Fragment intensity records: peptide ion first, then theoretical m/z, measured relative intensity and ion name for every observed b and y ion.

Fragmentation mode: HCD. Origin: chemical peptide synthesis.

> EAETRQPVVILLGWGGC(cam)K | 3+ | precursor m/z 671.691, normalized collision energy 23
147.113 , 22 y1
201.087 , 16 b2
307.143 , 19 y2
358.172 , 15 b6++
364.165 , 34 y3
389.189 , 54 y7++
406.698 , 23 b7++
421.186 , 121 y4
445.731 , 37 y8++
456.233 , 121 b8++
502.273 , 61 y9++
505.767 , 328 b9++
551.807 , 17 y10++
562.309 , 624 b10++
587.278 , 6 b5
607.266 , 183 y5
618.851 , 492 b11++
649.868 , 15 y12++
664.287 , 999 y6
675.393 , 163 b12++
703.904 , 66 b13++
715.337 , 29 b6
777.371 , 438 y7
796.943 , 8 b14++
825.454 , 18 b15++
842.472 , 15 y15++
890.455 , 205 y8
906.993 , 40 y16++
911.458 , 78 b8
933.980 , 29 b17++
1003.539 , 134 y9
1010.527 , 153 b9
1102.608 , 102 y10
1123.611 , 128 b10
1236.695 , 57 b11
1406.800 , 6 b13

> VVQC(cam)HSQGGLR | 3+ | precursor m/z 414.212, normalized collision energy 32
175.119 , 281 y1
199.144 , 184 b2
377.701 , 398 y7++
402.246 , 404 y4
448.706 , 101 b8++
457.717 , 208 y8++
521.746 , 97 y9++
530.305 , 296 y5
571.280 , 291 y10++
617.337 , 999 y6
754.395 , 743 y7
914.426 , 309 y8

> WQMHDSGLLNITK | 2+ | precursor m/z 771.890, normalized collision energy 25
147.113 , 202 y1
248.160 , 575 y2
315.145 , 935 b2
361.245 , 163 y3
446.186 , 269 b3
475.287 , 284 y4
549.301 , 271 y10++
583.245 , 364 b4
588.372 , 159 y5
591.772 , 240 b10++
614.821 , 720 y11++
648.314 , 151 b11++
678.851 , 408 y12++
698.271 , 237 b5
698.838 , 177 b12++
758.477 , 196 y7
785.304 , 83 b6
845.509 , 415 y8
955.409 , 270 b8
960.536 , 662 y9
1068.493 , 190 b9
1097.595 , 755 y10
1182.536 , 261 b10
1228.635 , 999 y11
1295.620 , 333 b11
1396.668 , 71 b12

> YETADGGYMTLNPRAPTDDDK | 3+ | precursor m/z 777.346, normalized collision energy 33
147.113 , 247 y1
262.140 , 518 y2
293.113 , 999 b2
377.167 , 240 y3
394.161 , 227 b3
492.194 , 123 y4
507.746 , 72 y9++
564.768 , 69 y10++
621.310 , 99 y11++
671.833 , 228 y12++
690.294 , 159 y6
737.354 , 309 y13++
761.331 , 72 y7
818.885 , 120 y14++
847.396 , 202 y15++
875.907 , 392 y16++
917.432 , 40 y8
933.420 , 353 y17++
968.939 , 182 y18++
1014.485 , 514 y9
1019.463 , 255 y19++
1128.528 , 305 y10
1241.612 , 179 y11
1342.660 , 234 y12
1473.700 , 117 y13

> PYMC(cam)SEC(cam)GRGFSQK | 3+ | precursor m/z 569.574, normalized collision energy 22
147.113 , 38 y1
261.123 , 290 b2
275.171 , 5 y2
362.203 , 4 y3
390.212 , 9 y7++
392.164 , 57 b3
470.227 , 43 y8++
534.748 , 18 y9++
552.195 , 20 b4
566.293 , 15 y5
571.215 , 13 b9++
578.264 , 95 y10++
599.726 , 5 b10++
639.227 , 5 b5
658.280 , 313 y11++
673.260 , 13 b11++
716.776 , 21 b12++
723.800 , 999 y12++
768.269 , 8 b6
780.805 , 37 b13++
805.331 , 400 y13++
1155.521 , 5 y10

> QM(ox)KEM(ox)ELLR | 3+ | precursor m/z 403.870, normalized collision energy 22
175.119 , 222 y1
201.147 , 65 y3++
276.101 , 27 b2
288.203 , 999 y2
339.186 , 116 y5++
401.287 , 771 y3
403.707 , 180 y6++
467.755 , 671 y7++
530.330 , 628 y4
541.273 , 270 y8++
677.365 , 47 y5
806.408 , 59 y6

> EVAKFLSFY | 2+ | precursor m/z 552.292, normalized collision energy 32
182.081 , 999 y1
229.118 , 89 b2
329.150 , 315 y2
416.182 , 24 y3
428.250 , 28 b4
461.755 , 9 b8++
575.319 , 65 b5
688.403 , 50 b6
775.435 , 111 b7
804.429 , 81 y6
875.466 , 208 y7
922.503 , 42 b8

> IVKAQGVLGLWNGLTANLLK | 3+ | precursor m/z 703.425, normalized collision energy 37
147.113 , 302 y1
213.160 , 180 b2
260.197 , 311 y2
373.281 , 226 y3
412.292 , 161 b4
487.324 , 360 y4
540.350 , 149 b5
558.361 , 383 y5
583.358 , 76 b11++
597.372 , 339 b6
640.380 , 43 b12++
659.409 , 999 y6
696.440 , 298 b7
772.493 , 266 y7
809.524 , 93 b8
829.514 , 914 y8
866.546 , 530 b9
943.557 , 851 y9
979.630 , 307 b10
1129.636 , 288 y10
1299.742 , 89 y12

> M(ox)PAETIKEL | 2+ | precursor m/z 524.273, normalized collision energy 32
132.102 , 397 y1
245.095 , 638 b2
261.145 , 175 y2
316.133 , 386 b3
389.239 , 999 y3
394.205 , 101 b7++
445.175 , 286 b4
450.755 , 658 y8++
458.726 , 361 b8++
502.324 , 319 y4
546.223 , 318 b5
603.371 , 281 y5
659.307 , 290 b6
787.402 , 121 b7
803.451 , 507 y7
900.504 , 451 y8
916.444 , 87 b8

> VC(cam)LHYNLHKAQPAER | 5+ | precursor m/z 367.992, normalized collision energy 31
175.119 , 742 y1
236.629 , 320 y4++
255.628 , 19 b4++
260.106 , 78 b2
304.162 , 999 y2
312.839 , 7 y8+++
337.160 , 33 b5++
346.504 , 27 b8+++
373.190 , 11 b3
375.199 , 859 y3
389.203 , 11 b9+++
400.225 , 43 y7++
455.568 , 9 b11+++
468.754 , 97 y8++
472.251 , 743 y4
488.588 , 57 y12+++
510.249 , 45 b4
519.253 , 46 b8++
600.310 , 51 y5
663.849 , 25 y11++
787.356 , 31 b6
799.442 , 50 y7
900.440 , 40 b7
1037.499 , 9 b8

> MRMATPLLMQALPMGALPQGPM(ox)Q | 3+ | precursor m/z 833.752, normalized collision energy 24
147.076 , 247 y1
391.165 , 174 y3
448.186 , 213 y4
457.751 , 111 b8++
523.271 , 119 b9++
587.301 , 202 b10++
591.274 , 65 b5
622.819 , 999 b11++
673.297 , 685 y6
679.361 , 271 b12++
727.888 , 74 b13++
801.411 , 144 b7
857.437 , 135 b16++
913.979 , 131 b17++
914.495 , 252 b8
1045.536 , 111 b9
1142.533 , 875 y11
1177.090 , 90 b22++
1244.631 , 99 b11
1357.715 , 280 b12